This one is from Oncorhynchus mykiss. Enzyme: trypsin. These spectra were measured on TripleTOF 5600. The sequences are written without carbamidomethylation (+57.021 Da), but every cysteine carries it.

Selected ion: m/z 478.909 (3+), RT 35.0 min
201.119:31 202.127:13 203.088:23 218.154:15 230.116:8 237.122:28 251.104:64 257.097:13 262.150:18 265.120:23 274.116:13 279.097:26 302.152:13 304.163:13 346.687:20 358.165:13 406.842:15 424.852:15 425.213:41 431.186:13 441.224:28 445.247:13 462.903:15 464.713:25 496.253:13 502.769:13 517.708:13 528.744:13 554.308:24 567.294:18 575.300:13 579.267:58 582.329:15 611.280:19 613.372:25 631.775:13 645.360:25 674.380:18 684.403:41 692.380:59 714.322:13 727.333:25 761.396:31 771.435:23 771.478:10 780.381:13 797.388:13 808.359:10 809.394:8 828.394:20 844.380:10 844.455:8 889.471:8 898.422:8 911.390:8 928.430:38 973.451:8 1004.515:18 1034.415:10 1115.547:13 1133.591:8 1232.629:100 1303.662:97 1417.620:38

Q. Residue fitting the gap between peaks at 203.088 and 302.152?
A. The interval measures 99.064 and matches valine (V), residue mass 99.068.

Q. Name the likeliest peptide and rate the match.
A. MAVEDKSVDEIAK
Reliability: high
Lower-ranked matches: -

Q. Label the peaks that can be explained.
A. 575.300 -> y5, 674.380 -> y6, 761.396 -> y7, 445.247 -> y8++, 1004.515 -> y9, 502.769 -> y9++, 567.294 -> y10++, 1232.629 -> y11, 1303.662 -> y12, 203.088 -> b2, 302.152 -> b3, 431.186 -> b4, 201.119 -> y2-NH3, 1115.547 -> y10-H2O

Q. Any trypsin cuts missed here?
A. The chain stayed uncut after K6, which makes 1.